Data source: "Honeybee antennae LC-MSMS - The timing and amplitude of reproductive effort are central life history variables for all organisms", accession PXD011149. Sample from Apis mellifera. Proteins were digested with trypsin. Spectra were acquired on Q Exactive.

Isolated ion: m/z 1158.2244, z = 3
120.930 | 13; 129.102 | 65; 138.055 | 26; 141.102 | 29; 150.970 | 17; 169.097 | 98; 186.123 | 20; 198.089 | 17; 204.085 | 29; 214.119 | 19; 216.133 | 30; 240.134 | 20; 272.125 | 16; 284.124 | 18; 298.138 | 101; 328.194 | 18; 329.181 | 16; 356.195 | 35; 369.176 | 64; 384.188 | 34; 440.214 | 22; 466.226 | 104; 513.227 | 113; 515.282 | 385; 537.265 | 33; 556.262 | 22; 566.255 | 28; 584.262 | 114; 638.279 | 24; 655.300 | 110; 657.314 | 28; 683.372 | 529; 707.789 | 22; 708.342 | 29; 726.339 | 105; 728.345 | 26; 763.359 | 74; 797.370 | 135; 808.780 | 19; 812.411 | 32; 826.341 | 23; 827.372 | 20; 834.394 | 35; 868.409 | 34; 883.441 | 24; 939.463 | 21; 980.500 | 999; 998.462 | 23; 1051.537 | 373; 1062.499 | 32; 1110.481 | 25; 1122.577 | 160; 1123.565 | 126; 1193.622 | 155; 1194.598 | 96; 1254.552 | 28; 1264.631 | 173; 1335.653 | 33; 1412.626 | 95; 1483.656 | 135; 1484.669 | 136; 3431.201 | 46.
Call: SASKPDAPMNAEAAAAPASQEAAAAAAAPAEPAPAEAK
Probability correct: 90%
PTMs: none
Elemental formula: C146H234N42O54S
Taxon: Apis mellifera
Stretches of unproven order: S1-A7, P8-A15, P17-E21, P32-A33, P34-K38
Annotated peaks: 129.102 y1-H2O; 141.102 internal AP-CO; 169.097 internal AP; 214.119 internal AAA; 216.133 internal SK; 240.134 internal AAP; 272.125 internal AEA; 284.124 internal PDA; 298.138 internal PAE; 329.181 y3-H2O; 356.195 b4-H2O; 369.176 b8-NH3^2; 384.188 internal PASQ; 466.226 internal PAEPA; 513.227 internal PASQE; 515.282 y5; 537.265 internal PAPAEA; 584.262 internal PASQEA; 657.314 b7; 683.372 y7; 812.411 y8; 883.441 y9; 980.500 y10; 998.462 b21^2; 1051.537 y11; 1122.577 y12; 1193.622 y13; 1264.631 y14; 1412.626 b15; 1483.656 b16; 1484.669 b16 M+1